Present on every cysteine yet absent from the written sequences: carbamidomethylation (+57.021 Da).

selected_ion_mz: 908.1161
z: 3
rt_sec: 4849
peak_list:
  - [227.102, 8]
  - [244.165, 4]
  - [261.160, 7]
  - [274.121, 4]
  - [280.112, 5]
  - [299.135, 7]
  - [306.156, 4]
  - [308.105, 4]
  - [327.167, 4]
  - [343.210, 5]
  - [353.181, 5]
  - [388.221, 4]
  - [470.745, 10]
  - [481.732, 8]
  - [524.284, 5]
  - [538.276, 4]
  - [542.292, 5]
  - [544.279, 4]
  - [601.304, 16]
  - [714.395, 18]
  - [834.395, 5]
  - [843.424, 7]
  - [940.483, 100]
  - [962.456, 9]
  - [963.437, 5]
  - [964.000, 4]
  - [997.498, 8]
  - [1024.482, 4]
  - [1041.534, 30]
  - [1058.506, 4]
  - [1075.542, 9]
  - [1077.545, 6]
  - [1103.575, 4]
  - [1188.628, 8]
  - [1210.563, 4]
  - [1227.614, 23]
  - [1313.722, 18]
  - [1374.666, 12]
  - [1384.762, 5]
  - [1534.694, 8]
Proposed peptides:
1) EGVKQYEQLLCFWTPEIGSNPAR (99%)
Modifications: only the fixed ones
Chemical formula: C122H184N32O37S
Precursor error: +1.6 ppm
Matched intensity: 81%
Backbone bonds with an ion: 15 of 22
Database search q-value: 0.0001
Source protein: Eukaryotic translation initiation factor 3 subunit B (PRT1, A0A1L9UT52)
Residues: 364-386
Protein's organism: Aspergillus brasiliensis
Observed mass: 2721.326 Da
Fragment ions: 227.102 (int(PE)), 274.121 (int(LC)), 280.112 (int(CF-28)), 299.135 (int(SNP)), 308.105 (int(CF)), 343.210 (y3), 353.181 (b6^2+), 470.745 (y9^2+), 481.732 (b8^2+), 524.284 (b5-18), 538.276 (b9^2+), 542.292 (b5), 544.279 (y5), 601.304 (y6), 714.395 (y7), 834.395 (b7), 843.424 (y8), 940.483 (y9), 962.456 (b8), 1041.534 (y10), 1058.506 (b9-17), 1075.542 (b9), 1188.628 (b10), 1210.563 (y11-17), 1227.614 (y11), 1374.666 (y12), 1534.694 (y13)

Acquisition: Sample from Aspergillus brasiliensis CBS 101740. Sample conditions: strain: CBS 101740; material: conidia; treatment: untreated control; dose: 0 J/cm2. Digest: trypsin. The measurements were made on Q Exactive HF.